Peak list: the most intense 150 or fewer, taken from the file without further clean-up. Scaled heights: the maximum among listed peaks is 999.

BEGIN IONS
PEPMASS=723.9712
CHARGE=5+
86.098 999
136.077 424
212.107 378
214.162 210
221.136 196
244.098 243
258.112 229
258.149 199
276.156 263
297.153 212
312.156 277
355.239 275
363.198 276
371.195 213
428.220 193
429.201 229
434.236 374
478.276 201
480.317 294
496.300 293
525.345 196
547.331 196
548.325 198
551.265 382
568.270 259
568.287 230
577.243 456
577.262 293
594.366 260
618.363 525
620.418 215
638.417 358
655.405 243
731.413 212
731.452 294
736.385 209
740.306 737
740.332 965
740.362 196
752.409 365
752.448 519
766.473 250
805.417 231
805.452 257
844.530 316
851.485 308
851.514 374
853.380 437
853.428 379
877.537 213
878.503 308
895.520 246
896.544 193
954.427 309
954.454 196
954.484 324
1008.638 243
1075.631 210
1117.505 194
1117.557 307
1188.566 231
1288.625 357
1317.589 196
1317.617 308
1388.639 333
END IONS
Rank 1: QILLGIQELLNEPNIQDPAQAEAYTIYC[Carbamidomethyl]QNR (90%)
Mods: carbamidomethylation on C28; Share of listed intensity explained: 34%; Backbone bonds with an ion: 13 of 30; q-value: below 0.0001; Taxon: Homo sapiens; Measured neutral mass: 3614.820 Da
Ion assignments:
L/I immonium: 86.098
y5: 740.306
y4: 577.243
y6: 853.380
Y immonium: 136.077
b6: 638.417
y11: 1388.639
b8-NH3: 878.503
b3: 355.239
internal PNIQD: 568.270
b7: 766.473
b8: 895.520
y9: 1188.566
b6-H2O: 620.418
internal IQE: 371.195
internal PAQ: 297.153
b5: 525.345
y7: 954.454
y10: 1317.589
y8: 1117.505

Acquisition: The sample comes from Homo sapiens. The sample: strain: 585A1 induced pluripotent stem cell line; material: cells. Cleavage enzyme: trypsin. Instrument used: TripleTOF 5600.